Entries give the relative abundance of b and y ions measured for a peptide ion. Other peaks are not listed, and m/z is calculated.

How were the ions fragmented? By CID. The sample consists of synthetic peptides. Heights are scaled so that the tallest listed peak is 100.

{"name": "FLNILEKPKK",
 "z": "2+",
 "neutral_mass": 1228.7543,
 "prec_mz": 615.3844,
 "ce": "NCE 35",
 "peakList": [[261.160, 15, "b2"], [275.208, 3, "y2"], [315.203, 1, "y5^2"], [371.745, 2, "y6^2"], [372.261, 28, "y3"], [375.203, 49, "b3"], [428.287, 1, "y7^2"], [478.284, 1, "b8^2"], [485.308, 46, "y8^2"], [488.287, 22, "b4"], [500.355, 63, "y4"], [541.850, 26, "y9^2"], [542.332, 26, "b9^2"], [601.371, 17, "b5"], [629.398, 32, "y5"], [730.413, 23, "b6"], [742.482, 100, "y6"], [855.566, 26, "y7"], [858.508, 9, "b7"], [955.561, 4, "b8"], [969.609, 58, "y8"], [1082.693, 1, "y9"], [1083.656, 46, "b9"]]}

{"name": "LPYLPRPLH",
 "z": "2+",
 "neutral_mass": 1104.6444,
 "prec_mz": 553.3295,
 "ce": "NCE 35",
 "peakList": [[156.077, 3, "y1"], [211.144, 8, "b2"], [269.161, 2, "y2"], [310.187, 4, "y5^2"], [366.214, 5, "y3"], [366.729, 3, "y6^2"], [374.207, 34, "b3"], [419.253, 1, "b7^2"], [448.261, 20, "y7^2"], [487.292, 24, "b4"], [496.787, 100, "y8^2"], [522.315, 4, "y4"], [584.344, 1, "b5"], [619.367, 93, "y5"], [732.452, 17, "y6"], [740.445, 6, "b6"], [837.498, 2, "b7"], [895.515, 21, "y7"], [950.582, 15, "b8"], [992.568, 2, "y8"]]}

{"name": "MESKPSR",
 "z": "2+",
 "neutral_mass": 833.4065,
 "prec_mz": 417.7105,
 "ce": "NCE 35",
 "peakList": [[175.119, 10, "y1"], [244.153, 8, "y4^2"], [261.090, 32, "b2"], [262.151, 6, "y2"], [287.669, 47, "y5^2"], [348.122, 9, "b3"], [352.190, 11, "y6^2"], [359.204, 64, "y3"], [476.217, 4, "b4"], [487.299, 12, "y4"], [573.270, 4, "b5"], [574.331, 100, "y5"], [660.302, 6, "b6"], [703.373, 16, "y6"]]}

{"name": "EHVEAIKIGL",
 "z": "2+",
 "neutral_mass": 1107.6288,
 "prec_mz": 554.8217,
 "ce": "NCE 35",
 "peakList": [[189.123, 8, "y2"], [267.109, 45, "b2"], [302.207, 15, "y3"], [340.174, 1, "b6^2"], [366.177, 54, "b3"], [404.222, 2, "b7^2"], [421.771, 1, "y8^2"], [430.302, 100, "y4"], [460.764, 17, "b8^2"], [489.274, 19, "b9^2"], [490.300, 29, "y9^2"], [495.220, 15, "b4"], [543.386, 30, "y5"], [566.257, 10, "b5"], [614.424, 43, "y6"], [679.341, 42, "b6"], [743.466, 88, "y7"], [807.436, 14, "b7"], [842.535, 94, "y8"], [920.520, 4, "b8"], [977.541, 2, "b9"], [979.594, 3, "y9"]]}